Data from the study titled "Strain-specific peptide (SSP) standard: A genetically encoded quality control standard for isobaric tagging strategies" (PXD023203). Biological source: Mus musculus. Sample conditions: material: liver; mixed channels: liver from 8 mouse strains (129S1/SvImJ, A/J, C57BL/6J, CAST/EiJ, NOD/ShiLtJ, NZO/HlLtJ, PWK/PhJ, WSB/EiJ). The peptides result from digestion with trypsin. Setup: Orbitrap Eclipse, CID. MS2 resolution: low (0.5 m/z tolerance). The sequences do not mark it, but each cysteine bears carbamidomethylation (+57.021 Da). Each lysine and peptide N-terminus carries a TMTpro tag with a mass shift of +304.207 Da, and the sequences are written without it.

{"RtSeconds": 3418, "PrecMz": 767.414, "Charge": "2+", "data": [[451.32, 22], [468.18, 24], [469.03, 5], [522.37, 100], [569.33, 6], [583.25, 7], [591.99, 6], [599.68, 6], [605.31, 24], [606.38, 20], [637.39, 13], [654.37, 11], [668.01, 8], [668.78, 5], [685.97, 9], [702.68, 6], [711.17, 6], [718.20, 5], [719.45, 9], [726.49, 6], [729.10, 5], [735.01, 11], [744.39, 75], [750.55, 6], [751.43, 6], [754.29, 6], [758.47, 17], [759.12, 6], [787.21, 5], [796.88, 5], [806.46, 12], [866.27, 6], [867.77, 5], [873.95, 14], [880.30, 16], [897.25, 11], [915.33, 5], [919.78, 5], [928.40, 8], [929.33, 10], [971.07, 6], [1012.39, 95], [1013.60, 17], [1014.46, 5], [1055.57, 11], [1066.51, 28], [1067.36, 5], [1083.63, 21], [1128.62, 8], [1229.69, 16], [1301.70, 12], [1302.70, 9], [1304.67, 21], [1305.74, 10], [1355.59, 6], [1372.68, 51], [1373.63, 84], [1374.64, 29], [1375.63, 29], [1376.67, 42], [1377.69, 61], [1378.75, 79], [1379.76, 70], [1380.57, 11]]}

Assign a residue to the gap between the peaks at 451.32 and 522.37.
Gap: 71.05 | Match: alanine (A) | Residue mass: 71.04

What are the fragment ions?
- y1 +K, 451.32
- y2 +A, 522.37
- y3 +D, 637.39
- y7, 1066.51
- b1 +Y, 468.18
- b2 +S(+27.99), 583.25
- b3 +A, 654.37
- b6 +GWD, 1012.39
- b7 +A, 1083.63
- y4-NH3, 806.46
- p-H2O 2+, 758.47
- b1 iso1, 469.03
- y7 iso1, 1067.36

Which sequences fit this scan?
YS(+27.99)AGWDAK
Confidence: 0.90
Also possible: none

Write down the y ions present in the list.
y1, y2, y3 and y7.

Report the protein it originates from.
17-beta-hydroxysteroid dehydrogenase type 6 (Hsd17b6, Q9R092), residues 281 to 288 (other genes whose proteins hold it: 7).

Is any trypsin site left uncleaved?
No site was missed.